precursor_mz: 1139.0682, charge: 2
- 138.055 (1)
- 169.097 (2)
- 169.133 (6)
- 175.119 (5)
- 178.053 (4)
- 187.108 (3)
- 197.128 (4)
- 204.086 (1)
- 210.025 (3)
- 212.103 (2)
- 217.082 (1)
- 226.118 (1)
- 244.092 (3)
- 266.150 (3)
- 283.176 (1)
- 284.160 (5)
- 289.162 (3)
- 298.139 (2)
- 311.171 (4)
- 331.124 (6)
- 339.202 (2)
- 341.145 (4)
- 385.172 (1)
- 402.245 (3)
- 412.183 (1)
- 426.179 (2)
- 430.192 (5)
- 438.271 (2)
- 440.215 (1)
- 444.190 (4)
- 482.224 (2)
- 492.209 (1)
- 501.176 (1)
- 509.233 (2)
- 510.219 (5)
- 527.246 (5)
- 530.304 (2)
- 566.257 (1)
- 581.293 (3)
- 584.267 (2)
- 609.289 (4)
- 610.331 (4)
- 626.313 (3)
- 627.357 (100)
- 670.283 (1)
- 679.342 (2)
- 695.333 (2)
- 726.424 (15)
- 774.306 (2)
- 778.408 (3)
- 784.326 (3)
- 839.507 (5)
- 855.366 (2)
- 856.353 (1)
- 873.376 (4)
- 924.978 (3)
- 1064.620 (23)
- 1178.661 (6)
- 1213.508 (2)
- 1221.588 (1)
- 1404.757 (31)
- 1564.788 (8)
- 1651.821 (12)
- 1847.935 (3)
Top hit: VSENPVSC[Carbamidomethyl]PENPQLVPGALNR, 0.99
Modifications: carbamidomethylation on C8; Elemental formula: C96H157N29O33S; Calculated monoisotopic mass: 2276.1219 Da; Explained intensity: 91%; Bonds covered: 15 of 20; Neutral mass: 2276.122 Da; Stretches of unproven order: V1-S2, E3-N4, P9-E10, P12-Q13, G17-A18
Identified fragments:
mz,ion
169.097,b2-H2O
169.133,int PV-CO
175.119,y1
187.108,b2
197.128,int PV
212.103,int NP
217.082,int SE
226.118,int PQ
244.092,int EN
266.150,int PVS-H2O
284.160,int PVS
289.162,y2
298.139,b3-H2O
311.171,int NPV
331.124,int SEN
339.202,int PQL
341.145,int ENP
402.245,y3
412.183,b4-H2O
430.192,b4
438.271,int PQLV
440.215,int ENPV
444.190,int PVSC[Carbamidomethyl]
501.176,int C[Carbamidomethyl]PEN
509.233,b5-H2O
510.219,b5-NH3
527.246,b5
530.304,y5
566.257,int PENPQ
609.289,b6-NH3
610.331,y6-NH3
626.313,b6
627.357,y6
670.283,int PVSC[Carbamidomethyl]PE
679.342,int PENPQL
695.333,b7-H2O
726.424,y7
839.507,y8
855.366,b8-H2O
856.353,b8-NH3
873.376,b8
1064.620,y10
1178.661,y11
1213.508,b11
1404.757,y13
1564.788,y14
1651.821,y15
1847.935,y17

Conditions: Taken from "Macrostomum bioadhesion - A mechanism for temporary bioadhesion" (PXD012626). Source species: Macrostomum lignano. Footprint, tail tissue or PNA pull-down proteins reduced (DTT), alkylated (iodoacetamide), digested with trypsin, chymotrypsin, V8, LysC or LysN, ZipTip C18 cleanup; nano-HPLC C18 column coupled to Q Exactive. The sample: strain: DV1; material: adhesive footprints. The digest was prepared with trypsin. Instrument used: Q Exactive. Fragmentation used: HCD.